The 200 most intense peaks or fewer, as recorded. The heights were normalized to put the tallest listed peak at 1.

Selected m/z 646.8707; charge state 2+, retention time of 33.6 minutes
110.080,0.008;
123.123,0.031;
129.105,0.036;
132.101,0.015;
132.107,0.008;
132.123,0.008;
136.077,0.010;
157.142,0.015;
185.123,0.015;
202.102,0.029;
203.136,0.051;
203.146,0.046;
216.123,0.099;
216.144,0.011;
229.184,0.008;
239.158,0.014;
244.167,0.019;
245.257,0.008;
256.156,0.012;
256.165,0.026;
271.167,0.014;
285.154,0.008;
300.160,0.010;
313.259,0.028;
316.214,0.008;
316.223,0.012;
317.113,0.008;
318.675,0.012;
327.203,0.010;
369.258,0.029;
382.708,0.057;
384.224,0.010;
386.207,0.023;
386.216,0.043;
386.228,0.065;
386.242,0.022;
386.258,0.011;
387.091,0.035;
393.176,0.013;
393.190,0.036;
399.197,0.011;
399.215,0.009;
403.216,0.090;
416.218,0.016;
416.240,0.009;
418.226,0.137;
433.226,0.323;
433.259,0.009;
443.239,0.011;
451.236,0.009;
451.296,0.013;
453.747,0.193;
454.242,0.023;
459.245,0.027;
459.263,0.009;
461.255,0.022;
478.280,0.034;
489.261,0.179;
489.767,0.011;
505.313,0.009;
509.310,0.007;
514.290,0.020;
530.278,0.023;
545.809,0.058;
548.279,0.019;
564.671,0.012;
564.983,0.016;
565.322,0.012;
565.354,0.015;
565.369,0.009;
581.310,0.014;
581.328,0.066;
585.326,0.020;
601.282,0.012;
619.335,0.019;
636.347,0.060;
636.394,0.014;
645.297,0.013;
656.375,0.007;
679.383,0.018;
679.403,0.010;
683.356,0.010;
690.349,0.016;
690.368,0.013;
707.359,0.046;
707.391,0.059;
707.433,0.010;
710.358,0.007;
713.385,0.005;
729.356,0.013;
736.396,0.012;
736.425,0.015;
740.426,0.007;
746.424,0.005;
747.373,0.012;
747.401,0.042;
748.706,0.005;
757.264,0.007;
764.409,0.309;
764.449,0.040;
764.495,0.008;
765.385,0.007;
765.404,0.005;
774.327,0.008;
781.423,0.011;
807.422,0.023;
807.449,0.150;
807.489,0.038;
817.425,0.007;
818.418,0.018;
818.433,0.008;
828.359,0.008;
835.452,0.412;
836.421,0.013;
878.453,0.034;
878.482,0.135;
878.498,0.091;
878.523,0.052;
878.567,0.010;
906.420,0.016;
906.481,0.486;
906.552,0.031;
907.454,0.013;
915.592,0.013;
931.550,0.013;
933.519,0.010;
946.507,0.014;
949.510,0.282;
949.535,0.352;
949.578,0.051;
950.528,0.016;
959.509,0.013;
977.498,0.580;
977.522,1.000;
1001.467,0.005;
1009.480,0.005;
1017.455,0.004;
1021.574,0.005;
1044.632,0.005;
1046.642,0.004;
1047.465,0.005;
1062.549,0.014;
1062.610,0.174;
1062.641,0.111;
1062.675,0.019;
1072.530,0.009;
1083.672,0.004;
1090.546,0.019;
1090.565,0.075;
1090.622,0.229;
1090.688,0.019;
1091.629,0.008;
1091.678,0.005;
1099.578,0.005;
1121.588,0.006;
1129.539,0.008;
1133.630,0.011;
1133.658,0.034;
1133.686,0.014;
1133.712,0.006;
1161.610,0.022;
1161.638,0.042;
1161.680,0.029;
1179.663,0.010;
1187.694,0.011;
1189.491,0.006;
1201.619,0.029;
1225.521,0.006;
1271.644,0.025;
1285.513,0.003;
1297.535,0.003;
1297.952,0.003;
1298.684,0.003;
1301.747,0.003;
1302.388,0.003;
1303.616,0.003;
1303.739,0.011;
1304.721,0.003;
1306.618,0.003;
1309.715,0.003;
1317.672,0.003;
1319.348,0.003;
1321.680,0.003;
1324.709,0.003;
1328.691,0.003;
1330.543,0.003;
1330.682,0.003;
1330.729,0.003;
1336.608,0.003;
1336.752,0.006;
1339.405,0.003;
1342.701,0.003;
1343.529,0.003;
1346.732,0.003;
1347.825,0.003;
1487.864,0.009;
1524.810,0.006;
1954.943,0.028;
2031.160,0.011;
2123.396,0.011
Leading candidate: [Gln->pyro-Glu]-QPLRSAAGAAALAL
Confidence in the match: near certain, 99%
Modified residues: cyclisation to pyroglutamate on the N-terminus; Chemical formula: C57H97N17O17; Theoretical neutral mass: 1291.7248 Da; Precursor mass error: +1.6 ppm; Explained intensity: 48%; Bond coverage: 10 of 13; Protein match: Tumor necrosis factor ligand superfamily member 9 (TNFSF9, P41273); Location: 168-181; Taxon: Homo sapiens; Observed mass: 1291.727 Da; Order taken from the database: Q1-R4
Annotated peaks: y_1 at 132.101 | y_2 at 203.136 | int. AAL at 256.165 | y_3 at 316.223 | int. AAAL at 327.203 | b_8^2 at 382.708 | int. RSAA at 386.216 | b_9^2 at 418.226 | b_10^2 at 453.747 | b_4-NH3 at 461.255 | b_4 at 478.280 | b_11^2 at 489.261 | b_11^2+i at 489.767 | b_12^2 at 545.809 | b_5-NH3 at 548.279 | b_5 at 565.322 | b_13^2 at 581.328 | b_6-NH3 at 619.335 | b_6 at 636.347 | b_7-NH3 at 690.349 | b_7 at 707.391 | b_8-NH3 at 747.373 | b_8 at 764.409 | a_9 at 807.449 | b_9-H2O at 817.425 | b_9-NH3 at 818.418 | b_9-H2O+i at 818.433 | b_9 at 835.452 | b_10 at 906.481 | b_11-H2O at 959.509 | b_11 at 977.522 | a_12 at 1062.610 | b_12 at 1090.622 | b_12+i at 1091.629 | b_13 at 1161.638

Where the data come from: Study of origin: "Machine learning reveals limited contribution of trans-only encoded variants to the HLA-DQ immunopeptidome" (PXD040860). Source species: Homo sapiens. Recorded for this sample: run type: fraction series; strain: IHW09090; material: HLA-homozygous B lymphoblastoid cells; medium: RPMI with 15% fetal bovine serum and sodium pyruvate; extract: HLA-DQ-bound peptides (SPVL3 antibody affinity eluate); fraction: RP-HPLC fraction 24. Prep note: protease digestion skipped. Instrument = TripleTOF 5600.